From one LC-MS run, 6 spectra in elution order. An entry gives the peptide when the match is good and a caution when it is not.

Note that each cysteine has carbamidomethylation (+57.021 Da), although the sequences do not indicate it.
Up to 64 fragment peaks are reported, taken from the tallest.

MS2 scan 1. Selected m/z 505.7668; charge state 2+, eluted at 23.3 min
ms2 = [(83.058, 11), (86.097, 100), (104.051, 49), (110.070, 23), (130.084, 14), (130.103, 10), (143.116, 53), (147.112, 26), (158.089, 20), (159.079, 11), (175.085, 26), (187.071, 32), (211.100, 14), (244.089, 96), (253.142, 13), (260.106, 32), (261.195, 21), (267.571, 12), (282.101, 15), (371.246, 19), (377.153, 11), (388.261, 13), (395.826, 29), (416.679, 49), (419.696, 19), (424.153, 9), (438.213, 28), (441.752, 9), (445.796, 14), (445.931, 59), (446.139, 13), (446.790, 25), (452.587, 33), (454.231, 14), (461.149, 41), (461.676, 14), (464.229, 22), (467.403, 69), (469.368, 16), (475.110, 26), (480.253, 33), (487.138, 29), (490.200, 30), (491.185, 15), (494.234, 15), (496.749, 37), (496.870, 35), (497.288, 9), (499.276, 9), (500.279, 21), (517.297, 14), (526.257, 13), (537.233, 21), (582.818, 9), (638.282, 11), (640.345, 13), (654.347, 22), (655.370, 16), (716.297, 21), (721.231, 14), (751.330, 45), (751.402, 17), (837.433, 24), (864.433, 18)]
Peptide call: [+27.9949]-SAGLHEQIK (75%); or S[+27.9949]AGLHEQIK (15%)
Localization is not certain.
From protein: glucan endo-1,3-beta-D-glucosidase (V5XWU1)
Ion assignments, taking the likeliest candidate: 86.097 -> imm. L/I; 244.089 -> b3+; 751.330 -> b7+; 187.071 -> b2+; 147.112 -> y1+; 110.070 -> imm. H; 654.347 -> y5+; 500.279 -> y4-NH3+; 864.433 -> b8+; 494.234 -> b5+; 517.297 -> y4+; 130.084 -> y1-NH3+; 388.261 -> y3+; 159.079 -> a2+

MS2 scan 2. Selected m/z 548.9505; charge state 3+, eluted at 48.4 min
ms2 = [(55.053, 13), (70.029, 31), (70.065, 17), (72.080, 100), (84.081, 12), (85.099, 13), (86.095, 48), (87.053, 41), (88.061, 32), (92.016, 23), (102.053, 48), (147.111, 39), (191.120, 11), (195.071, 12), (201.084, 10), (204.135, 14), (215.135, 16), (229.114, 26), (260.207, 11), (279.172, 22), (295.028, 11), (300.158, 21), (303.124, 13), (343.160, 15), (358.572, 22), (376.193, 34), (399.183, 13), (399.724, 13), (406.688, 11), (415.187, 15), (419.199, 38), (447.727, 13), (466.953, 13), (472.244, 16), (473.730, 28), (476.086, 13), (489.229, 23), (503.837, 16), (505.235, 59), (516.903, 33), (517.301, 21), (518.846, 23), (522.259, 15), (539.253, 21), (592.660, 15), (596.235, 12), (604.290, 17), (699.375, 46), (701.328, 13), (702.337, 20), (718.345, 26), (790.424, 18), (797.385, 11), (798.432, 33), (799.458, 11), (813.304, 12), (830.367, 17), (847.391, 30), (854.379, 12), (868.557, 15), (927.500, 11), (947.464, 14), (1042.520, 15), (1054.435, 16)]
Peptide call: [+27.9949]-RLSSINVENVESNR (30%); or RLS[+27.9949]SINVENVESNR (30%); or RLSS[+27.9949]INVENVESNR (30%)
Localization is not certain.
Ion assignments, taking the likeliest candidate: 72.080 -> imm. V; 505.235 -> y4+; 86.095 -> imm. L/I; 102.053 -> imm. E; 699.375 -> b6+; 376.193 -> y3+; 798.432 -> b7+; 88.061 -> y1++; 847.391 -> y7+; 473.730 -> y8++; 718.345 -> y6+; 830.367 -> y7-NH3+; 472.244 -> b4+; 415.187 -> y7-H2O++; 343.160 -> internal NVE; 399.724 -> b7++; 701.328 -> y6-NH3+; 927.500 -> b8+

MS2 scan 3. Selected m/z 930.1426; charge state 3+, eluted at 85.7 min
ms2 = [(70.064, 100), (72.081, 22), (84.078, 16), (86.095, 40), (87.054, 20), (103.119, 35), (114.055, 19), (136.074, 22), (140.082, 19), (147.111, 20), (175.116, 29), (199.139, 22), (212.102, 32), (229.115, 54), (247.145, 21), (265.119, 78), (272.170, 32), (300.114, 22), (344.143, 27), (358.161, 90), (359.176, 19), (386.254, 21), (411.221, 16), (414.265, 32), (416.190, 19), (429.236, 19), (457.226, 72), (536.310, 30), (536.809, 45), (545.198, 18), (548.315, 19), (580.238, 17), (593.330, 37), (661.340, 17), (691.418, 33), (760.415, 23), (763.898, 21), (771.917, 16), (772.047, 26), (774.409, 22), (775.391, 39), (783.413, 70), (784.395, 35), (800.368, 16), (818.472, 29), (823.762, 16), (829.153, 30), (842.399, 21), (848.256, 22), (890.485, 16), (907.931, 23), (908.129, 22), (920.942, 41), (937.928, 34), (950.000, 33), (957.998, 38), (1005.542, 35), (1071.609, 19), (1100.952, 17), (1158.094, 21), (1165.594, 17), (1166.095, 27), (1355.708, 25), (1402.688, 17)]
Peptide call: VEEVPNGFPFEIQDNPGVQTVTLTR as its M+2 isotope (80%); or VEEVPN[+0.9840]GFPFEIQDNPGVQTVTLTR as its M+1 isotope (5%)
The 1 Da shift has two readings: isotope or deamidation.
From protein: Mitochondrial glycoprotein (L484_009891, W9S1Z5)
Ion assignments, taking the likeliest candidate: 70.064 -> imm. P; 358.161 -> b3+; 457.226 -> b4+; 229.115 -> b2+; 536.809 -> y10++ 13C; 86.095 -> imm. L/I; 957.998 -> y17++; 593.330 -> y11++; 536.310 -> y10++; 818.472 -> y7+; 175.116 -> y1+; 1166.095 -> y21++ 13C; 72.081 -> imm. V; 87.054 -> imm. N; 1071.609 -> y10+; 416.190 -> internal PNGF; 429.236 -> a4+; 1165.594 -> y21++

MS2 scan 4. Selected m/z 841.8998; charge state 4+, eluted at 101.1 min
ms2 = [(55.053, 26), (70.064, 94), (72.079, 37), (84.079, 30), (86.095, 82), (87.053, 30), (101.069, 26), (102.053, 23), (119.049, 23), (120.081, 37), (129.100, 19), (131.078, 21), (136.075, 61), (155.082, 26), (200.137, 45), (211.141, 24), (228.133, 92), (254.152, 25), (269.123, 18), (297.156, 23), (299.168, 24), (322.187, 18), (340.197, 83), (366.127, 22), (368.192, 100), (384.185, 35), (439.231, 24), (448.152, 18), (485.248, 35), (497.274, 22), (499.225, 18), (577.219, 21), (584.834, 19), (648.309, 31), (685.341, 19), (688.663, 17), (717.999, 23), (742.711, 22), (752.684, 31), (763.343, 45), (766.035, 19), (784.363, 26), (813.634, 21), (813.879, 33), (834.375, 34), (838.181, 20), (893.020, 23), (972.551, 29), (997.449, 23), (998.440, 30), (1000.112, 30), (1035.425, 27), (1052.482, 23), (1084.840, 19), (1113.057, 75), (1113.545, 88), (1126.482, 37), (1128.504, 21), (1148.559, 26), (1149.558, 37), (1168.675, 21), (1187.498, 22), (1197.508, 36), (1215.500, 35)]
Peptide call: no confident match

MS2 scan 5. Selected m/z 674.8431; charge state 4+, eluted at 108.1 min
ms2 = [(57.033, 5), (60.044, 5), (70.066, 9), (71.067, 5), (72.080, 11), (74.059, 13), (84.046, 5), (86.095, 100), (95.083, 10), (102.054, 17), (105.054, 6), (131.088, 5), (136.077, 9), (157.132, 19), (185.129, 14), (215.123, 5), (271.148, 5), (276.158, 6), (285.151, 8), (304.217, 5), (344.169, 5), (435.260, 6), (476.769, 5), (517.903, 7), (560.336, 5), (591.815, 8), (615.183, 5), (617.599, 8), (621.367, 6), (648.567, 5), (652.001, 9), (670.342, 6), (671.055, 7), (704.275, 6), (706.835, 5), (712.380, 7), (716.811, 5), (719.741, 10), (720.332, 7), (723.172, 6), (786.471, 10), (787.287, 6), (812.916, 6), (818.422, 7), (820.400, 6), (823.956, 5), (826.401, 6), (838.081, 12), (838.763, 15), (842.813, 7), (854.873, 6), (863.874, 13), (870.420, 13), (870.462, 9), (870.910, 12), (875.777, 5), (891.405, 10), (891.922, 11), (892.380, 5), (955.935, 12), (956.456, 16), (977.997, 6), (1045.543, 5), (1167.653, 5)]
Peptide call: AIMQDLATLTGGEVITEELGLNIEK with a calcium ion in place of two protons (+37.947 Da) (unlocalised) (35%)
Ion assignments: 86.095 -> imm. L/I; 157.132 -> a2+; 102.054 -> imm. E; 185.129 -> b2+; 74.059 -> y1++; 870.420 -> y16++; 72.080 -> imm. V; 786.471 -> y7+; 826.401 -> b8-H2O+; 276.158 -> y2+; 670.342 -> prec-H2O++++

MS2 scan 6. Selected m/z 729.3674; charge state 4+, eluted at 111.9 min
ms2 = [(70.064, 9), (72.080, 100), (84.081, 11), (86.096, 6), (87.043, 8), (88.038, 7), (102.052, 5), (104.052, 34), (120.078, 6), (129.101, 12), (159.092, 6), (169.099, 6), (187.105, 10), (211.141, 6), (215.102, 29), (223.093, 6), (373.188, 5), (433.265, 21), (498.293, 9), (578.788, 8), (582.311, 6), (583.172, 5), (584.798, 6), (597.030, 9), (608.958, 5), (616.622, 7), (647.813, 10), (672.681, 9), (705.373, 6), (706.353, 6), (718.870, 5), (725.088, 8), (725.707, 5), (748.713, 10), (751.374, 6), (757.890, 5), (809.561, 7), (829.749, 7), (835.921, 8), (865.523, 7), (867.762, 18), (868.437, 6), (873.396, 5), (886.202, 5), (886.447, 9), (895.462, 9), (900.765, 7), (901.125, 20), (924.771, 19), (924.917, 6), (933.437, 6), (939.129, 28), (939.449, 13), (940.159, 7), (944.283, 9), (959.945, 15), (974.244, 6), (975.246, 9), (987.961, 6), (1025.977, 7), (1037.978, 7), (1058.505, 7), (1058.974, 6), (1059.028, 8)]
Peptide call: VDVDELKPVAAEWEVEAMPTFLFLK with a potassium ion in place of a proton (+37.956 Da); the site is not settled (35%)
Ion assignments: 72.080 -> imm. V; 104.052 -> imm. M; 215.102 -> b2+; 939.129 -> y24+++; 433.265 -> y7++; 867.762 -> y22+++; 959.945 -> b17++; 129.101 -> y1-H2O+; 84.081 -> imm. K-NH3; 748.713 -> y19+++; 187.105 -> a2+; 70.064 -> imm. P; 865.523 -> y7+; 88.038 -> imm. D; 1058.505 -> y18++; 86.096 -> imm. L/I; 159.092 -> imm. W

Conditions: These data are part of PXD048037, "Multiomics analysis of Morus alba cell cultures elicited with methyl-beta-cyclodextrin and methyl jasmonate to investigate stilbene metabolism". The sample originates from Morus alba. Peptides were produced with trypsin as the protease. Mass spectrometer: 6550 iFunnel Q-TOF LC/MS. Fragmentation method: CID.